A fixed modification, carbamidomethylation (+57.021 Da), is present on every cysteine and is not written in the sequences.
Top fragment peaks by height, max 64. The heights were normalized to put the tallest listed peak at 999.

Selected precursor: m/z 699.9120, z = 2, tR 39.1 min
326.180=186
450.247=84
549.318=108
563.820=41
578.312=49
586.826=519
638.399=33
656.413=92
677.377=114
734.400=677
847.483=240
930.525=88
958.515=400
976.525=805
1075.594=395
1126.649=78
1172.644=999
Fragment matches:
450.247,y3 +FQR
549.318,y4 +V
677.377,y5 +Q
734.400,y6 +G
847.483,y7 +L
976.525,y8 +T[Formyl]
1075.594,y9 +V
1172.644,y10 +P
586.826,y10^2+
958.515,y8-H2O
578.312,y10-NH3^2+
Best candidate: LIPVT[Formyl]LGQVFQR (0.90)
PTMs: formylation on T5
Elemental formula: C65H107N17O17
Monoisotopic mass: 1397.8031 Da
Mass error: +4.5 ppm
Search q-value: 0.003

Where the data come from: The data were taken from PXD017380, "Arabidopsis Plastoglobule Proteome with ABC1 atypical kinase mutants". Sample origin: Arabidopsis thaliana. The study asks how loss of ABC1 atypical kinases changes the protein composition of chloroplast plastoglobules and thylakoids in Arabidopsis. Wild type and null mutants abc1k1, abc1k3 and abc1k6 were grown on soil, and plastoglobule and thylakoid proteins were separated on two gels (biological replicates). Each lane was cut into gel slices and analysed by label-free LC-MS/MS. Experimental condition: strain: Col-0; time: 2.5 weeks growth; medium: soil, 16 hour photoperiod. Protein digestion was performed with trypsin. The experiment used Q Exactive as its mass spectrometer.